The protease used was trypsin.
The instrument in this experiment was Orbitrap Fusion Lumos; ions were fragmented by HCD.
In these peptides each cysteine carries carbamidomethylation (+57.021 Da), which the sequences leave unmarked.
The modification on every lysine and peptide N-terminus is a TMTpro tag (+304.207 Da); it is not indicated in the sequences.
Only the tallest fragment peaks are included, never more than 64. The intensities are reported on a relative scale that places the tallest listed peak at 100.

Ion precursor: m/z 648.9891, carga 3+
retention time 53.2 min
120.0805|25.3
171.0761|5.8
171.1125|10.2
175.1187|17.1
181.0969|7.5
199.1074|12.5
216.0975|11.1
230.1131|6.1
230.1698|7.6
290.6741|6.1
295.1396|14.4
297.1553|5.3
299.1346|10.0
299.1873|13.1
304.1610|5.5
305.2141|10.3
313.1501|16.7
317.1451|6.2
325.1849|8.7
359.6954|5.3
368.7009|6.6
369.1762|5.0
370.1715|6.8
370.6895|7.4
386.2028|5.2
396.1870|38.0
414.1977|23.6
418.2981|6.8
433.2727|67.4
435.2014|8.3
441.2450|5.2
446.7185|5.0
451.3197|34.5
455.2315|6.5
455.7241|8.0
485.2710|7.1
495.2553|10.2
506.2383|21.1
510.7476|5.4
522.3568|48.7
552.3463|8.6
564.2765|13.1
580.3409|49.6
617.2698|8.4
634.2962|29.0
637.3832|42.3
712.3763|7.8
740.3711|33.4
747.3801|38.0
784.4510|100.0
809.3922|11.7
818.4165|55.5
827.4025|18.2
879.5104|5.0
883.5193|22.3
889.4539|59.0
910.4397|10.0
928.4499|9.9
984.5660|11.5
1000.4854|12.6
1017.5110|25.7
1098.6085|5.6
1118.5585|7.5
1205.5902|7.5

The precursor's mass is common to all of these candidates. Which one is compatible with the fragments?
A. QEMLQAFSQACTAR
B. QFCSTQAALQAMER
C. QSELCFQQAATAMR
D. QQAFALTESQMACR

Choose B, QFCSTQAALQAMER. Matched b and y ions: 3 for A, 16 for B, 2 for C and 2 for D.

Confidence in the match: 0.99
Labelled peaks: imm F = 120.0805, y1 = 175.1187, internal TQ = 230.1131, internal STQ-18 = 299.1346, y2 = 304.1610, cleaved tag = 305.2141, internal STQ = 317.1451, b1 = 433.2727, y3 = 435.2014, y4 = 506.2383, a2 = 552.3463, b2 = 580.3409, y5-17 = 617.2698, y5 = 634.2962, a3 = 712.3763, b3 = 740.3711, y6 = 747.3801, b4-18 = 809.3922, y7 = 818.4165, b4 = 827.4025, y8 = 889.4539, b5-18 = 910.4397, b5 = 928.4499, y9-17 = 1000.4854, y9 = 1017.5110, y10 = 1118.5585, y11 = 1205.5902